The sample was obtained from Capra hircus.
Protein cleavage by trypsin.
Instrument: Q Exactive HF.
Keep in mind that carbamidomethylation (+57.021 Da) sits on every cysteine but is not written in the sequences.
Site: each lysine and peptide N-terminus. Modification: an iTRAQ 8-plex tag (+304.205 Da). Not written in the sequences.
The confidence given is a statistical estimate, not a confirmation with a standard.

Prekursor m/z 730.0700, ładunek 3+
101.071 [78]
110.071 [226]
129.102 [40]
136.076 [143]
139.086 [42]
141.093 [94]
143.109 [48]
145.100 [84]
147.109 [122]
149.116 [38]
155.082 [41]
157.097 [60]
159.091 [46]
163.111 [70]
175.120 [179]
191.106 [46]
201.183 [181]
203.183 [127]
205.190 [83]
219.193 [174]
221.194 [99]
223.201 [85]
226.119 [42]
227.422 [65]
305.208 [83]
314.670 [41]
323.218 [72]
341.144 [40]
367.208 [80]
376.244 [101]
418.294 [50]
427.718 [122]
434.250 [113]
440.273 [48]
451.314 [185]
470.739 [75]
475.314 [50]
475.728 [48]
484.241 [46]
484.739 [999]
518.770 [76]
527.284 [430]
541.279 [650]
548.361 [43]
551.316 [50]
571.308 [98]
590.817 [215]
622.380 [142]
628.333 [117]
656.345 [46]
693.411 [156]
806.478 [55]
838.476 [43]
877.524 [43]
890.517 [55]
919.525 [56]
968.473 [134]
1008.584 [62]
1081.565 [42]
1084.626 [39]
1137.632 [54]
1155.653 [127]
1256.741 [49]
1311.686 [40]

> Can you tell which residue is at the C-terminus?
K, that is, lysine.

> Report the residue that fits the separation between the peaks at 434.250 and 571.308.
The residue matching the gap of 137.058 is histidine (H), residue mass 137.059.

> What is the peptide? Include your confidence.
EHGPENIVMAIAGNK
Assignment confidence: 0.99

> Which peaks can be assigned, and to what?
484.739 is b6^2+; 541.279 is b7^2+; 110.071 is Imm-H; 590.817 is b8^2+; 451.314 is y1; 693.411 is y4; 622.380 is y3; 968.473 is b6; 427.718 is b5^2+; 628.333 is b3; 434.250 is b1; 571.308 is b2; 1008.584 is y7; 475.728 is b6-18^2+; 656.345 is b9^2+; 877.524 is y6; 1081.565 is b7; 155.082 is internal GP; 314.670 is b3^2+; 341.144 is internal PEN; 1311.686 is b9

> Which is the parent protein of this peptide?
Thioredoxin domain-containing protein (A0A8C2Y339), residues 106 to 120 (other genes whose proteins hold it: 5).